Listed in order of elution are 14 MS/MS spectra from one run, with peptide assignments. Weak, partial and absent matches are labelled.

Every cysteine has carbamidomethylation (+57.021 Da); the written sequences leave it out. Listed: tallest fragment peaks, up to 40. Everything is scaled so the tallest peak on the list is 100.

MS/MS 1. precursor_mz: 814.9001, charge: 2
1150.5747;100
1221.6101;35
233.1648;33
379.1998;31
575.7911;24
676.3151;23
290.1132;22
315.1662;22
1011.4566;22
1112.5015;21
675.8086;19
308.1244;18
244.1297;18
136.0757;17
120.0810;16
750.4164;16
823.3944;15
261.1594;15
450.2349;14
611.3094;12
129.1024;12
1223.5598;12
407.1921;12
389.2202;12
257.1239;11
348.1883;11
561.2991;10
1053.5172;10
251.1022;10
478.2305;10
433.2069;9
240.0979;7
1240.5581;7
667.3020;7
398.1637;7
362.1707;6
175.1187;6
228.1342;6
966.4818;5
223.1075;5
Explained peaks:
- 136.0757: immonium Y
- 175.1187: y1
- 223.1075: a2
- 228.1342: GVA internal
- 244.1297: SGV internal
- 251.1022: b2
- 290.1132: b3-H2O
- 308.1244: b3
- 315.1662: SGVA internal
- 379.1998: a4
- 407.1921: b4
- 450.2349: a5
- 478.2305: b5
- 575.7911: y10^2
- 611.3094: y11^2
- 750.4164: y6
- 966.4818: y8
- 1053.5172: y9
- 1150.5747: y10
- 1221.6101: y11
Likeliest peptide: YSGVAPSTDGEIIYR at M+1
Certainty: 0.99
Calculated mass: 1626.7890 Da | Measured neutral mass: 1627.786 Da (M+1 peak) | Order not fixed by the main ion series: Y1-S2, T8-D9, G10-Y14

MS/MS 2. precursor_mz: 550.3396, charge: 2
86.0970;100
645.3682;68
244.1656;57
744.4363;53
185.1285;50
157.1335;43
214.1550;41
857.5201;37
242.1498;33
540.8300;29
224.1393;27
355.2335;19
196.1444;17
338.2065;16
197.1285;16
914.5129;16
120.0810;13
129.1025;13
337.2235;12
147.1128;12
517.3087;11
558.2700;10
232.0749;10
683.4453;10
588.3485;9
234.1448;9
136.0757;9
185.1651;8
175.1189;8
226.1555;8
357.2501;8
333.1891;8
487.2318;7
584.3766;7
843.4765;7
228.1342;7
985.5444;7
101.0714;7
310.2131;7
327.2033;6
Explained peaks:
- 86.0970: immonium L/I
- 101.0714: a1
- 157.1335: AL-CO internal
- 175.1189: y1
- 185.1285: AL internal
- 214.1550: a2
- 224.1393: b2-H2O
- 228.1342: VGA internal
- 242.1498: b2
- 333.1891: y3
- 337.2235: b3-H2O
- 338.2065: b3-NH3
- 355.2335: b3
- 517.3087: y5
- 540.8300: prec-H2O^2
- 588.3485: y6
- 645.3682: y7
- 744.4363: y8
- 857.5201: y9
Likeliest peptide: QLIVGAALGTR at M+1
Certainty: 0.99
Calculated mass: 1097.6557 Da | Measured neutral mass: 1098.665 Da (M+1 peak) | Order not fixed by the main ion series: Q1-L2, A7-L8, G9-T10

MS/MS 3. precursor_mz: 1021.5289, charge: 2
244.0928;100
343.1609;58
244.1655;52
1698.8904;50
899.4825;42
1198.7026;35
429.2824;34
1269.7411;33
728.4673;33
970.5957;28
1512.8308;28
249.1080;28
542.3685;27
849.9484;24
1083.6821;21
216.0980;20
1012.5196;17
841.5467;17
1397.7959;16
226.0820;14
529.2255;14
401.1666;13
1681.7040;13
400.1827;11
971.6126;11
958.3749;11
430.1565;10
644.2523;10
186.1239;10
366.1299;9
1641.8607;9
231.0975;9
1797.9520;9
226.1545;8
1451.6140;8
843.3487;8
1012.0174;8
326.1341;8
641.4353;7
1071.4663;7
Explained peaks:
- 186.1239: GK internal
- 216.0980: a2
- 226.0820: b2-H2O
- 226.1545: y2-H2O
- 244.0928: b2
- 244.1655: y2
- 326.1341: b3-NH3
- 343.1609: b3
- 400.1827: b4
- 401.1666: VGED internal
- 429.2824: y4
- 430.1565: GEDQ internal
- 529.2255: b5
- 542.3685: y5
- 641.4353: y6
- 644.2523: b6
- 728.4673: y7
- 841.5467: y8
- 843.3487: b8
- 849.9484: y16^2
- 899.4825: y17^2
- 958.3749: b9
- 970.5957: y9
- 1012.0174: prec-H2O^2
- 1012.5196: prec-NH3^2
- 1071.4663: b10
- 1083.6821: y10
- 1198.7026: y11
- 1269.7411: y12
- 1397.7959: y13
- 1512.8308: y14
- 1641.8607: y15
- 1698.8904: y16
- 1797.9520: y17
Likeliest peptide: NEVGEDQADIEISVLGKPK at M+1
Certainty: 0.99
Calculated mass: 2040.0375 Da | Measured neutral mass: 2041.043 Da (M+1 peak) | Order not fixed by the main ion series: N1-E2, G16-K17, P18-K19

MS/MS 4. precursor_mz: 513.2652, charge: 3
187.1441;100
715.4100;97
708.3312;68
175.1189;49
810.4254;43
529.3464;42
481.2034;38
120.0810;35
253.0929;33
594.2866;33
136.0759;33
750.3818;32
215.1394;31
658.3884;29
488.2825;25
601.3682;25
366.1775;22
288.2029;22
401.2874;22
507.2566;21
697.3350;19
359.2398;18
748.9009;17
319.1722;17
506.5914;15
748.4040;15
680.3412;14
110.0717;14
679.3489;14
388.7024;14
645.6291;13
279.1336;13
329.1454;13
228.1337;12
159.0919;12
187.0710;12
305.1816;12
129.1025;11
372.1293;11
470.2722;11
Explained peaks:
- 129.1025: y1-H2O
- 187.1441: a2
- 215.1394: b2
- 305.1816: y3
- 507.2566: prec-NH3^3
- 679.3489: y6
- 750.3818: y7
Likeliest peptide: TIDVNLMATCIASK at M+1
Certainty: 0.75
Measured neutral mass: 1536.774 Da (M+1 peak)

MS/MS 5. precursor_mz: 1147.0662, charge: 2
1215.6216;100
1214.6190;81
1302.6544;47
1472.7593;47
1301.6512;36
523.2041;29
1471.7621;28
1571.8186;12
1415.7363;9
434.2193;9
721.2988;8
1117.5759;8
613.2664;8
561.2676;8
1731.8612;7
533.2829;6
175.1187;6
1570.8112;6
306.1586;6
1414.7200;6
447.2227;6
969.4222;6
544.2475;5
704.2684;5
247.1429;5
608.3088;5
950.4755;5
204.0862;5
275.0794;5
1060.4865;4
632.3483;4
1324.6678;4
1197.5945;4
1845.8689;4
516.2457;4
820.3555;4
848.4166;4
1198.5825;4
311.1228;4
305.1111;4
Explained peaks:
- 175.1187: y1
- 247.1429: b2
- 275.0794: NC internal
- 306.1586: y2
- 434.2193: y3
- 447.2227: b4
- 533.2829: y4
- 544.2475: b5-NH3
- 561.2676: b5
- 632.3483: y5
- 704.2684: b6-NH3
- 721.2988: b6
- 820.3555: b7
- 848.4166: y7
- 1060.4865: b10-NH3
- 1117.5759: y10
- 1197.5945: y11-NH3
- 1214.6190: y11
- 1215.6216: y11 iso1
- 1301.6512: y12
- 1302.6544: y12 iso1
- 1414.7200: y13
- 1471.7621: y14
- 1472.7593: y14 iso1
- 1570.8112: y15
- 1571.8186: y15 iso1
Likeliest peptide: VFAENCVGLSPPATSEVVQMR at M+2
Certainty: 0.99
Calculated mass: 2290.1086 Da | Measured neutral mass: 2292.118 Da (M+2 peak) | Order not fixed by the main ion series: V1-F2, A3-E4, P12-T14, S15-E16

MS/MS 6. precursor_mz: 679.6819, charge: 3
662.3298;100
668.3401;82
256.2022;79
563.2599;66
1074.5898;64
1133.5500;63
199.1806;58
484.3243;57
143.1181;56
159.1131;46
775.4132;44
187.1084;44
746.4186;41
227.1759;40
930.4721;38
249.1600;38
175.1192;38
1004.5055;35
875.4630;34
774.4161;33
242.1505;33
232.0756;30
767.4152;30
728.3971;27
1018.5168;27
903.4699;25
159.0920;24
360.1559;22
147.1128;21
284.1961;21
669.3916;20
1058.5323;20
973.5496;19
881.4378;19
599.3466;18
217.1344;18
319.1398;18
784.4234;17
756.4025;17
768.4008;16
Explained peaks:
- 175.1192: y1
- 360.1559: PFD internal
- 563.2599: y4
- 662.3298: y5
- 746.4186: a7
- 756.4025: b7-H2O
- 774.4161: b7
- 775.4132: y6
- 903.4699: y7
- 1018.5168: prec^2
- 1133.5500: b10
Likeliest peptide: KFPNSISPFDQLVCEVR at M+1
Certainty: 0.90
Calculated mass: 2035.0197 Da | Measured neutral mass: 2036.024 Da (M+1 peak) | Order not fixed by the main ion series: K1-S7, P8-D10, C14-V16

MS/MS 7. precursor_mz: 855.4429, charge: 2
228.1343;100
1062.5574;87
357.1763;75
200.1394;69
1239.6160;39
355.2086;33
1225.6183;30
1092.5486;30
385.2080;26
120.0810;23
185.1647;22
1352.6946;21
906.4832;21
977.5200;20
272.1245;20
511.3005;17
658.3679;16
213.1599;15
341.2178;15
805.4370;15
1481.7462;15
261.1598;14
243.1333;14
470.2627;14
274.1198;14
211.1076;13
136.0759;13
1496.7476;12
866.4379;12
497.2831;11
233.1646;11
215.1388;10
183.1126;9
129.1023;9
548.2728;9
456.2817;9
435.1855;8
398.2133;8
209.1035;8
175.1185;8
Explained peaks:
- 120.0810: immonium F
- 129.1023: y1-H2O
- 200.1394: a2
- 209.1035: HA internal
- 211.1076: b2-NH3
- 215.1388: LE-CO internal
- 228.1343: b2
- 233.1646: LF-CO internal
- 243.1333: LE internal
- 261.1598: LF internal
- 355.2086: y3
- 357.1763: b3
- 435.1855: FDAT internal
- 470.2627: b4
- 511.3005: y5
- 658.3679: y6
- 805.4370: y7
- 906.4832: y8
- 977.5200: y9
- 1092.5486: y10
- 1239.6160: y11
- 1352.6946: y12
- 1481.7462: y13
Likeliest peptide: NLELFDATFFGVHAK at M+1
Certainty: 0.99
Calculated mass: 1707.8621 Da | Measured neutral mass: 1708.871 Da (M+1 peak) | Order not fixed by the main ion series: N1-L2, G11-V12, H13-K15

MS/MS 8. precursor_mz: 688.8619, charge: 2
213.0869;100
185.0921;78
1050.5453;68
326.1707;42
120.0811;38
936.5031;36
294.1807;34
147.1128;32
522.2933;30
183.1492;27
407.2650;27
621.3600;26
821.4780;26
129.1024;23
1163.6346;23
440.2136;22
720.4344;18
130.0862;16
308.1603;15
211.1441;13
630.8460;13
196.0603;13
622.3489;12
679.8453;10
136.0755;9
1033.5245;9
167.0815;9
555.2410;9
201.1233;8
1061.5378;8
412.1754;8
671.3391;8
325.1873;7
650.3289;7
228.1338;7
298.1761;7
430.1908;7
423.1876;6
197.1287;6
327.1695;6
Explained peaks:
- 120.0811: immonium F
- 129.1024: y1-H2O
- 130.0862: y1-NH3
- 147.1128: y1
- 183.1492: PL-CO internal
- 185.0921: a2
- 201.1233: TV internal
- 211.1441: PL internal
- 213.0869: b2
- 228.1338: LN internal
- 294.1807: y2
- 298.1761: a3
- 308.1603: b3-H2O
- 325.1873: PLN internal
- 326.1707: b3
- 407.2650: y3
- 423.1876: b4-NH3
- 430.1908: NDTV internal
- 440.2136: b4
- 522.2933: y4
- 555.2410: b5
- 621.3600: y5
- 630.8460: y11^2
- 679.8453: prec-NH3^2
- 720.4344: y6
- 821.4780: y7
- 936.5031: y8
- 1033.5245: y9-NH3
- 1050.5453: y9
- 1163.6346: y10
Likeliest peptide: DPLNDTVVDLFK at M+1
Certainty: 0.99
Calculated mass: 1374.7031 Da | Measured neutral mass: 1375.709 Da (M+1 peak) | Order not fixed by the main ion series: none

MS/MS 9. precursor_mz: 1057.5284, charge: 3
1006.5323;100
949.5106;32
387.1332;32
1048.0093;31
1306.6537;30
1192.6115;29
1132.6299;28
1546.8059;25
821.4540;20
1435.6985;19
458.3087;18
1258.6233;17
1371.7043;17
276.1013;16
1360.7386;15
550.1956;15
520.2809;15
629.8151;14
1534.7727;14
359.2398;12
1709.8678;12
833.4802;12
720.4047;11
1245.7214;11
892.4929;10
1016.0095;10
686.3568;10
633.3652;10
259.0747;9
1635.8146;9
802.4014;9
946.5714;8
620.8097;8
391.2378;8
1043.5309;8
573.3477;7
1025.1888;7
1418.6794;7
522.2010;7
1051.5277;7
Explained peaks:
- 359.2398: y3
- 458.3087: y4
- 620.8097: b11-H2O^2
- 629.8151: b11^2
- 686.3568: b12^2
- 720.4047: y6
- 802.4014: b14-H2O^2
- 821.4540: y7
- 892.4929: y8
- 949.5106: y9
- 1006.5323: y10
- 1043.5309: b9
- 1051.5277: prec-NH3^3
- 1192.6115: y11
- 1258.6233: b11
- 1306.6537: y12
- 1371.7043: b12
- 1418.6794: y13-NH3
- 1435.6985: y13
- 1534.7727: b13
- 1635.8146: y15
Likeliest peptide: ISPFVTHNFSQLYSLENWGGATFDVALR at M+1
Certainty: 0.99
Calculated mass: 3168.5669 Da | Measured neutral mass: 3169.563 Da (M+1 peak) | Order not fixed by the main ion series: I1-F9, S10-Q11, S14-L15, F23-D24, A26-R28

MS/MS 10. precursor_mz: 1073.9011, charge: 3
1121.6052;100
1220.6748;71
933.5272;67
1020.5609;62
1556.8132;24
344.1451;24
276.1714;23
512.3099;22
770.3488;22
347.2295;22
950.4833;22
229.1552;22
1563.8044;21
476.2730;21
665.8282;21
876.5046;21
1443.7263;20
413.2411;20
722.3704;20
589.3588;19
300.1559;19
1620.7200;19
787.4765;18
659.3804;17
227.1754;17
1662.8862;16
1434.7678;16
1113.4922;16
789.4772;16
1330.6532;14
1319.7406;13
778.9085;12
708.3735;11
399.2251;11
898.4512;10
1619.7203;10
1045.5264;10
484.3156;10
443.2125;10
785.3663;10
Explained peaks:
- 227.1754: b2
- 229.1552: y2-NH3
- 276.1714: FK internal
- 300.1559: IEG internal
- 344.1451: VED internal
- 347.2295: y3
- 399.2251: IEGV internal
- 413.2411: b4
- 443.2125: VEDV internal
- 476.2730: y4
- 484.3156: a5
- 512.3099: b5
- 589.3588: y5
- 659.3804: b6
- 665.8282: b12^2
- 722.3704: b13^2
- 778.9085: b14^2
- 787.4765: b7
- 789.4772: y7
- 876.5046: y8
- 933.5272: y9
- 950.4833: b17^2
- 1020.5609: y10
- 1121.6052: y11
- 1220.6748: y12
- 1319.7406: y13
- 1330.6532: b12
- 1434.7678: y14
- 1443.7263: b13
- 1556.8132: b14
- 1563.8044: y15
- 1662.8862: y16
Likeliest peptide: LIEGVFKPGDNCLIVEDVVTSGSSILETVK at M+1
Certainty: 0.99
Calculated mass: 3217.6792 Da | Measured neutral mass: 3218.681 Da (M+1 peak) | Order not fixed by the main ion series: E3-G4, P8-C12, S24-I25, T28-K30

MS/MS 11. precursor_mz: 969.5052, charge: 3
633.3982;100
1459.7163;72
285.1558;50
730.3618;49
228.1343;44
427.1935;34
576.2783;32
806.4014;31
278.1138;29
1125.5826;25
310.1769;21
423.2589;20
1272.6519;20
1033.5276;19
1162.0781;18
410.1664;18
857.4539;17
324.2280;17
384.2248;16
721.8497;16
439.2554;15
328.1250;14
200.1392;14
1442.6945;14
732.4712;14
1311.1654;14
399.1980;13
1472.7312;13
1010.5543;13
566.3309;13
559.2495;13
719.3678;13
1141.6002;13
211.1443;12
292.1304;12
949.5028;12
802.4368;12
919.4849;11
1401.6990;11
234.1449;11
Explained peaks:
- 200.1392: a2
- 228.1343: b2
- 285.1558: b3
- 384.2248: b4
- 427.1935: PNNT internal
- 439.2554: PVLE internal
- 719.3678: y6
- 721.8497: y13-NH3^2
- 730.3618: y13^2
- 806.4014: y7
- 919.4849: y8
- 1033.5276: y9
- 1442.6945: y13-NH3
- 1459.7163: y13
Likeliest peptide: NLGVPVLESYLFIPNNTNLSSQESIR at M+2
Certainty: 0.90
Calculated mass: 2903.5029 Da | Measured neutral mass: 2905.494 Da (M+2 peak) | Order not fixed by the main ion series: N1-L2, P5-I13, P14-T17, S21-R26

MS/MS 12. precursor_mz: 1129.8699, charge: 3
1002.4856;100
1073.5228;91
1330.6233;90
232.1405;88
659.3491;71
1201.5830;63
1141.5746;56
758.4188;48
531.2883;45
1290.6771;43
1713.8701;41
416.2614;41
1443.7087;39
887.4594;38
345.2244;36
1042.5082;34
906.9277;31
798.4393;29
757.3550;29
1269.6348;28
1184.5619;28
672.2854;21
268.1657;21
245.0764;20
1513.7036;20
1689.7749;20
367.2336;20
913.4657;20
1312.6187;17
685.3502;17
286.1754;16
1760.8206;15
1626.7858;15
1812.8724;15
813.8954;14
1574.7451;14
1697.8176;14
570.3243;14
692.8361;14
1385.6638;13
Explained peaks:
- 232.1405: y2
- 245.0764: DE internal
- 345.2244: y3
- 416.2614: y4
- 531.2883: y5
- 570.3243: b5
- 659.3491: y6
- 685.3502: b6
- 692.8361: b12^2
- 757.3550: b13^2
- 758.4188: y7
- 798.4393: b7
- 813.8954: b14^2
- 887.4594: y8
- 906.9277: b16^2
- 913.4657: b8
- 1002.4856: y9
- 1042.5082: b9
- 1073.5228: y10
- 1141.5746: b10
- 1184.5619: y11-NH3
- 1201.5830: y11
- 1269.6348: b11
- 1312.6187: y12-H2O
- 1330.6233: y12
- 1443.7087: y13
- 1513.7036: b13
- 1574.7451: y14
- 1626.7858: b14
- 1689.7749: y15
- 1697.8176: b15
- 1760.8206: y16
Likeliest peptide: KINVDDIDEVQDELADMLEQADEVQDALGR at M+1
Certainty: 0.99
Calculated mass: 3385.5831 Da | Measured neutral mass: 3386.588 Da (M+1 peak) | Order not fixed by the main ion series: K1-D5, G29-R30

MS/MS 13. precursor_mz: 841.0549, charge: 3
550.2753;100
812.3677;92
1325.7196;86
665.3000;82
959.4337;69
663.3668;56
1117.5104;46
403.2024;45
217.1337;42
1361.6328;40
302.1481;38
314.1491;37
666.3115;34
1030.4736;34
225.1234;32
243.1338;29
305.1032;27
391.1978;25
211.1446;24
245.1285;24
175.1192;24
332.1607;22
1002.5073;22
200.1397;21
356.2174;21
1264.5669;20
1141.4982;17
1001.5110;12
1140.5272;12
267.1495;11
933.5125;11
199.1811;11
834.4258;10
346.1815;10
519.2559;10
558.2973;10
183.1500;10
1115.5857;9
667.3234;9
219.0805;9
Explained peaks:
- 175.1192: y1
- 217.1337: PF-CO internal
- 245.1285: PF internal
- 302.1481: b3-H2O
- 314.1491: SPF-H2O internal
- 332.1607: SPF internal
- 346.1815: y3
- 391.1978: b4
- 403.2024: y4
- 519.2559: b5
- 550.2753: y5
- 665.3000: y6
- 666.3115: b6
- 812.3677: y7
- 959.4337: y8
- 1030.4736: y9
- 1117.5104: y10
- 1140.5272: b11-H2O
- 1141.4982: b11-NH3
- 1264.5669: y11
- 1361.6328: y12
Likeliest peptide: ATFAQFFGNSSPFSAFFDFGGNR at M+2
Certainty: 0.98
Calculated mass: 2518.1342 Da | Measured neutral mass: 2520.143 Da (M+2 peak) | Order not fixed by the main ion series: A1-A4, F7-S11, G21-N22

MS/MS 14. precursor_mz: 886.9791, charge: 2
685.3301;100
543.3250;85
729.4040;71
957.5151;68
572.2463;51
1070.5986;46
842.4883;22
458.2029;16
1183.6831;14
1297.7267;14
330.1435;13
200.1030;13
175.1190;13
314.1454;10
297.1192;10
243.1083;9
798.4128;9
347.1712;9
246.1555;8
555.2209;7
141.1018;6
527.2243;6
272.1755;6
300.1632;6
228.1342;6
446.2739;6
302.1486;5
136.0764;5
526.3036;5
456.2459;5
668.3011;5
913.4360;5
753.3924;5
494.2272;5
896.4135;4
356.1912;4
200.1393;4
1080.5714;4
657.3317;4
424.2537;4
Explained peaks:
- 175.1190: y1
- 200.1030: AQ internal
- 200.1393: NL-CO internal
- 228.1342: NL internal
- 243.1083: QN internal
- 246.1555: y2
- 314.1454: AQN internal
- 330.1435: b3-NH3
- 347.1712: b3
- 356.1912: QNL internal
- 446.2739: y4
- 456.2459: NLID internal
- 458.2029: b4-NH3
- 526.3036: y5-NH3
- 543.3250: y5
- 572.2463: b5-NH3
- 685.3301: b6-NH3
- 729.4040: y6
- 798.4128: b7-NH3
- 842.4883: y7
- 913.4360: b8-NH3
- 957.5151: y8
- 1070.5986: y9
- 1183.6831: y10
- 1297.7267: y11
Likeliest peptide: QFAQNLIDIWPSLAR at M+1
Certainty: 0.98
Calculated mass: 1770.9417 Da | Measured neutral mass: 1771.944 Da (M+1 peak) | Order not fixed by the main ion series: Q1-A3, S12-L13

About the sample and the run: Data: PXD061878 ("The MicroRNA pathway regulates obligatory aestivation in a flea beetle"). The biological material was derived from Psylliodes chrysocephalus. The study asks whether the microRNA pathway regulates obligatory summer dormancy (aestivation) in the cabbage stem flea beetle. Female adults fed dsRNA against Dicer-1 and Drosha, or control dsRNA against GFP, were sampled before aestivation (5 days) and during aestivation (15 days), with controls also at 30 days. Whole-body proteomes were compared by label-free quantification. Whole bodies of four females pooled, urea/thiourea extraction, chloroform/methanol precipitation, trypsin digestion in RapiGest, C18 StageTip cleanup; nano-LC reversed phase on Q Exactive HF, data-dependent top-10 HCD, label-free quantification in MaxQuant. Sample details: material: whole body, adult females (pool of 4). Protease for the digest: trypsin. The data were collected using HCD fragmentation.